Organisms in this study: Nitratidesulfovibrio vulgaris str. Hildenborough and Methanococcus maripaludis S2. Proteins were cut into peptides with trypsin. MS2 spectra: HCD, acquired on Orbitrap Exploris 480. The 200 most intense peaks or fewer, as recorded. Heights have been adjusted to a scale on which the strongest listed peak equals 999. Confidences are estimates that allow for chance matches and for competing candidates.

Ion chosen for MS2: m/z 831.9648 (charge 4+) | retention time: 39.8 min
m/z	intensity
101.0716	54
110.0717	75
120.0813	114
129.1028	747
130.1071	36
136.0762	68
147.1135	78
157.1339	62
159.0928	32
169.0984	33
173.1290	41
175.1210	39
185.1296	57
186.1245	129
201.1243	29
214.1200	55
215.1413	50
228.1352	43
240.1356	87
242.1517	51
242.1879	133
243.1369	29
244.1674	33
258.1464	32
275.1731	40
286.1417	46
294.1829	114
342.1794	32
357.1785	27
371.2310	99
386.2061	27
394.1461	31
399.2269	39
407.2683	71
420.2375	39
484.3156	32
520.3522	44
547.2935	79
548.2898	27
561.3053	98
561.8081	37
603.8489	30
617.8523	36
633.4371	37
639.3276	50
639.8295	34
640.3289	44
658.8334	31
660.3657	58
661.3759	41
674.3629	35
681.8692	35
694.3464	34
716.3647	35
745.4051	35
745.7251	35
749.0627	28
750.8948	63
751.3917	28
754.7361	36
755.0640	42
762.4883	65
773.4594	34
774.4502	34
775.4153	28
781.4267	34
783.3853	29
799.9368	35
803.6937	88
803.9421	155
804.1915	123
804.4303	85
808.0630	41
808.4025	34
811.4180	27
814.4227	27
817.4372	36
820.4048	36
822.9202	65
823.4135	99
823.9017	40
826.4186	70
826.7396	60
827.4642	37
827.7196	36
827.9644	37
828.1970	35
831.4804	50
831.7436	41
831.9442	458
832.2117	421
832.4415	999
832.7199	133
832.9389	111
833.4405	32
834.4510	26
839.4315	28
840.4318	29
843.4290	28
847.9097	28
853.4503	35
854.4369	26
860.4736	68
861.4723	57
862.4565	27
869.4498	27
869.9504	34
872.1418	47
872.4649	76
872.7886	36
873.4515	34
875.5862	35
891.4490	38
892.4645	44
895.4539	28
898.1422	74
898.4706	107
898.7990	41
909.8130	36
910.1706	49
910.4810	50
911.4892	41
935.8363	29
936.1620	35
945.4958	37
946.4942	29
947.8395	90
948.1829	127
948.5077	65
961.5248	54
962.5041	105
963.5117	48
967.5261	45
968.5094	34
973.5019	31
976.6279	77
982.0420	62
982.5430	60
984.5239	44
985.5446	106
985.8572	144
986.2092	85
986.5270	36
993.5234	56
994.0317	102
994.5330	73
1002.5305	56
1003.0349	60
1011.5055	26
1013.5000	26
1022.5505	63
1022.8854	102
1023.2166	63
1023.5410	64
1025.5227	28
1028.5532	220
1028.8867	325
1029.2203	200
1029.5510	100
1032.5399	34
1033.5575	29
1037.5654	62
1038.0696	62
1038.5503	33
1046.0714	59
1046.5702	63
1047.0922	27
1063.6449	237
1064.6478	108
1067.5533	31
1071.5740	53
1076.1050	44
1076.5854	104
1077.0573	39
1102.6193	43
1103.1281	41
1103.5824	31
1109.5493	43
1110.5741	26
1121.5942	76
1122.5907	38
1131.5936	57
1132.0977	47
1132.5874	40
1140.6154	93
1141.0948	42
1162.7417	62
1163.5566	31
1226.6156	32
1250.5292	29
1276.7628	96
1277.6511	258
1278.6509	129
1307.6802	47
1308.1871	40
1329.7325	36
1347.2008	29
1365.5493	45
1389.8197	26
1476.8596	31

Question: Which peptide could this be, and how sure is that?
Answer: IKEINLGTDHIQGEDGKSINVSTIEIILFK
Reliability: 99%
Other candidates: none found

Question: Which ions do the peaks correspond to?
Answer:
- 129.1028: y1-H2O
- 1028.8867: y28(3+) M+1
- 1063.6449: y9
- 1028.5532: y28(3+)
- 1029.2203: y28(3+) M+2
- 803.9421: y29(4+) M+1
- 242.1879: b2
- 804.1915: y29(4+) M+2
- 294.1829: y2
- 120.0813: imm(F)
- 1064.6478: y9 M+1
- 898.4706: b25(3+) M+1
- 985.5446: y27(3+)
- 1029.5510: y28(3+) M+3
- 371.2310: b3
- 823.4135: b15-H2O(2+)
- 561.3053: b10(2+)
- 1276.7628: y11
- 947.8395: y26(3+)
- 803.6937: y29(4+)
- 147.1135: y1
- 976.6279: y8
- 1121.5942: b10
- 110.0717: imm(H)
- 898.1422: b25(3+)
- 407.2683: y3
- 762.4883: y6
- 1046.5702: y19(2+) M+1
- 982.0420: y18(2+)
- 1037.5654: y19-NH3(2+)
- 1038.0696: y19-NH3(2+) M+1
- 982.5430: y18(2+) M+1
- 1046.0714: y19(2+)
- 1131.5936: b21(2+)
- 101.0716: imm(Q)
- 1132.0977: b21(2+) M+1
- 872.1418: y24(3+)
- 1307.6802: y24(2+)
- 967.5261: b9-NH3
- 984.5239: b9
- 520.3522: y4
- 1102.6193: y20(2+)
- 755.0640: b21(3+) M+1
- 1103.1281: y20(2+) M+1
- 898.7990: b25(3+) M+2
- 1308.1871: y24(2+) M+1
- 823.9017: b15-NH3(2+)
- 1122.5907: b10 M+1
- 827.9644: precursor-NH3(4+) M+1
- 827.4642: precursor-H2O(4+)
- 633.4371: y5
- 561.8081: b10(2+) M+1
- 827.7196: precursor-NH3(4+)
- 754.7361: b21(3+)
- 130.1071: y1-H2O M+1
- 817.4372: b23(3+)
- 617.8523: b11(2+)
- 909.8130: y25(3+)
- 681.8692: b12(2+)
- 968.5094: b18(2+)
- 484.3156: b4
- 1476.8596: y13
- 1103.5824: b10-H2O
- 935.8363: b26(3+)
- 357.1785: EIN internal
- 386.2061: NLGT internal
- 1389.8197: y12